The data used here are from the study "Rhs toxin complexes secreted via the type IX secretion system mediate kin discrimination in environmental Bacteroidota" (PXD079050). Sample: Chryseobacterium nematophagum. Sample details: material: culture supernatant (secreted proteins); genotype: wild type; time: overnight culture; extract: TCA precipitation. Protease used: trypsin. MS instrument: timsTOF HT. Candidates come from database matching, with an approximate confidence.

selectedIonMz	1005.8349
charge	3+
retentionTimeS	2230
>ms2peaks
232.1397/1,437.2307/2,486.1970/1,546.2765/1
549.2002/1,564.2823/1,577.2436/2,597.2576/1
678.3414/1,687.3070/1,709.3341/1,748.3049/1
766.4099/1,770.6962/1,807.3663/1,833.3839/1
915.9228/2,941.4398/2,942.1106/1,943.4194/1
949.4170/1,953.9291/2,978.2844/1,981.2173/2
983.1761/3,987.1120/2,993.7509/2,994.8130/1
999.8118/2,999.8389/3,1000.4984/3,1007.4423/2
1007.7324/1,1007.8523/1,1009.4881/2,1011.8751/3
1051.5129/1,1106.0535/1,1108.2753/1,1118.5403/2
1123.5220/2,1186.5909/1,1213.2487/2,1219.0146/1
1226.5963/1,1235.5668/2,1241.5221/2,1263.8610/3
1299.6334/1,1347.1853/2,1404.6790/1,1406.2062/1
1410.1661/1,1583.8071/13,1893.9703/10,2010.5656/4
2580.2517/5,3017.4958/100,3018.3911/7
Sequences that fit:
1) AHNLGANESLDPNVPVAGIHGDKYQWGR | very likely
Formula: C132H199N41O41; Protein match: Uncharacterized protein (D1632_01875, A0A3M7LGT1); Protein positions: 383-410; Observed mass: 3014.483 Da; Stretches of unproven order: A1-N3, G5-A6, S9-D11, P12-V14, P15-H20, G21-K23, G27-R28
What each peak is: 232.1397: y2 +GR | 546.2765: y4 +QW | 709.3341: y5 +Y | 1009.4881: y8 +GDK | 1583.8071: y14 | 1893.9703: y17 +PNV | 1226.5963: y22++ | 2580.2517: y24 +GA | 1347.1853: y25++ +L | 564.2823: b6 | 678.3414: b7 +N | 807.3663: b8 +E | 1299.6334: b25++ | 999.8389: prec-H2O+++